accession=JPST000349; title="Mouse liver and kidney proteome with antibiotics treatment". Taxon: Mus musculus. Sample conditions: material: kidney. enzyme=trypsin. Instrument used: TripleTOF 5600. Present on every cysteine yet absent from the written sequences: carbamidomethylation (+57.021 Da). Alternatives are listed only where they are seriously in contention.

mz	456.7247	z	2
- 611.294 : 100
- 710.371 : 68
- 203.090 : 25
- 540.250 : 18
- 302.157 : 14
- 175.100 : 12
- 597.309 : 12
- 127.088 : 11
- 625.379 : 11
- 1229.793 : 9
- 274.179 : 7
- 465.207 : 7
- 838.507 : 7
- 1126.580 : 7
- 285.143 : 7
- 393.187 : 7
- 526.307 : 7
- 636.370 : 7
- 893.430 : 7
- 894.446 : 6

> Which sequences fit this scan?
AMVAFSMR [very strong]

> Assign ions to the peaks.
b3 (302.157), y3 (393.187), y4 (540.250), y5 (611.294), y6 (710.371)

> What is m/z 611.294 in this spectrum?
The signal at m/z 611.294 is annotated y5: the last 5 residues (AFSMR), charge 1+.

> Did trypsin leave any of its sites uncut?
It has none.

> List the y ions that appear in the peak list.
y3, y4, y5 and y6.

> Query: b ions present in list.
b3.